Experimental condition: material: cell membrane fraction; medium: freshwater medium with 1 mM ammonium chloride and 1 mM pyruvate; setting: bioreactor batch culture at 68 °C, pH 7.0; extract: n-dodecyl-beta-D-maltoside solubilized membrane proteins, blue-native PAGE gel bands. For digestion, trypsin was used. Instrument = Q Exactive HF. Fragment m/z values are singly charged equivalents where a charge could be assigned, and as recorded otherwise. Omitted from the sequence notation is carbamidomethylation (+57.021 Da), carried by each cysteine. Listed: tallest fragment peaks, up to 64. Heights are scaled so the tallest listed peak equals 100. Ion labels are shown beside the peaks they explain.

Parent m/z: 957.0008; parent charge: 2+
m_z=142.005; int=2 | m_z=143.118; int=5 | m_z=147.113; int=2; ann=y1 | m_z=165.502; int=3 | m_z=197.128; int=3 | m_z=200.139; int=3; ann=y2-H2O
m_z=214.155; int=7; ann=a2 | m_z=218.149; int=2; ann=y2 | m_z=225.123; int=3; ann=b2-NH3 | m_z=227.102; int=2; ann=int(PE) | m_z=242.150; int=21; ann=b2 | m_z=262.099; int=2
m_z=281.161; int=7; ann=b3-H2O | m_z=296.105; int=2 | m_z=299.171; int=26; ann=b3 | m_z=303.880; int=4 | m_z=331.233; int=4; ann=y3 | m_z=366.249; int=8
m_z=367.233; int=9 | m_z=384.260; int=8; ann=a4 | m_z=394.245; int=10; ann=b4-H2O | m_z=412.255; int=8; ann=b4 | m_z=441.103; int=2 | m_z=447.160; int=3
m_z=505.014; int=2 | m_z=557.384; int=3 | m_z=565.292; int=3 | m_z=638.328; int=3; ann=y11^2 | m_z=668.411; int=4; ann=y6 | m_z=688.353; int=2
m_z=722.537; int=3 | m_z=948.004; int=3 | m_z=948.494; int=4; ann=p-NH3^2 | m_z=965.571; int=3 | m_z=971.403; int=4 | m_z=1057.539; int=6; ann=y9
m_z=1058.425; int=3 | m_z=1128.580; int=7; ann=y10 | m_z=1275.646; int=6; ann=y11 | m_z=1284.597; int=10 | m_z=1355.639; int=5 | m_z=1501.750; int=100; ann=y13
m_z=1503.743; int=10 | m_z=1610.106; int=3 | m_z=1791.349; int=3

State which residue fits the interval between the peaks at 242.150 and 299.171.
Between the peaks lies a gap of 57.021, matching glycine (G), for which the residue mass is 57.021.

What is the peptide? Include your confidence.
#1 QLGIPEFACTQHSILAK: firm, 99%

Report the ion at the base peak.
What appears at m/z 1501.750 is y13, namely the last 13 residues (PEFACTQHSILAK), charge 1+.

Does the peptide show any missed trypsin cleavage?
Zero.

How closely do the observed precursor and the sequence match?
Taking 957.0011 as the calculated m/z, the error equals -0.3 ppm.

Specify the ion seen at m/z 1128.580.
For m/z 1128.580, the assignment is y10: the last 10 residues (ACTQHSILAK), charge 1+.